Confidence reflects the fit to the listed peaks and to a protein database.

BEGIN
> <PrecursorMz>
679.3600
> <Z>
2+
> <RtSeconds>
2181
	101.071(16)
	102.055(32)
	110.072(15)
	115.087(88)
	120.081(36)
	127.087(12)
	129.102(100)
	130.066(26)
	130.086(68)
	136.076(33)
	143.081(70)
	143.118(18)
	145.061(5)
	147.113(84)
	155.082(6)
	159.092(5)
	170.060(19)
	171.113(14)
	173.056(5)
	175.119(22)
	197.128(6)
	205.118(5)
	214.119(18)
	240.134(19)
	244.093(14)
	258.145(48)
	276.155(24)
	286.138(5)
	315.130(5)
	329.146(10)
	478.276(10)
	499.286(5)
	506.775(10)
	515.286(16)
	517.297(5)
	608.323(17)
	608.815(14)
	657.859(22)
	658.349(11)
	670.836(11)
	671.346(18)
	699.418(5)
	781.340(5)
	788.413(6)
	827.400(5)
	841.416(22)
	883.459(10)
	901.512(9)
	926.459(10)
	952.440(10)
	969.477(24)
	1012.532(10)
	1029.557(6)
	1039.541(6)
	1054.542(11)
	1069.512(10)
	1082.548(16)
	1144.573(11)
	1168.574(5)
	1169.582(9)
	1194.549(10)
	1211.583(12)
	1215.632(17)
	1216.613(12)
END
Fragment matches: y1-H2O 129.102 | a1 115.087 | y1 147.113 | b1 143.081 | y1-NH3 130.086 | y2-H2O 258.145 | imm. E 102.055 | b8 969.477 | y2 276.155 | b7 841.416 | b2 214.119 | y10^2 608.323 | y10 1215.632 | imm. Q 101.071 | b9 1082.548 | y8^2 515.286 | internal DQ 244.093 | parent-NH3^2 670.836 | y8-NH3^2 506.775 | b3 329.146 | b8-NH3 952.440 | y8-NH3 1012.532 | y7 901.512 | y8 1029.557 | internal ADQ 315.130 | y4 517.297 | y4-H2O 499.286
Putative peptide: [+43.0058]-VADQLRDQLEK
Estimated confidence: 0.99
Other contenders: none in contention
Modifications: carbamylation on the N-terminus | Elemental formula: C56H96N18O21 | Mass error: +4.2 ppm | Matched intensity: 62% | Backbone bonds with an ion: 8 of 10 | From protein: Myosin-14 (MYH14, Q7Z406) | Location: 1881-1891 | Neutral mass: 1356.705 Da

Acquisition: Species: Homo sapiens. Sample details: material: lung tissue; clinical group: lung squamous cell carcinoma tumor; method: label-free LC-MS/MS, Q Exactive, basic reversed-phase fractionation; fraction: bRPLC fraction 11. The digesting enzyme was trypsin. Note that fragmentation was by HCD.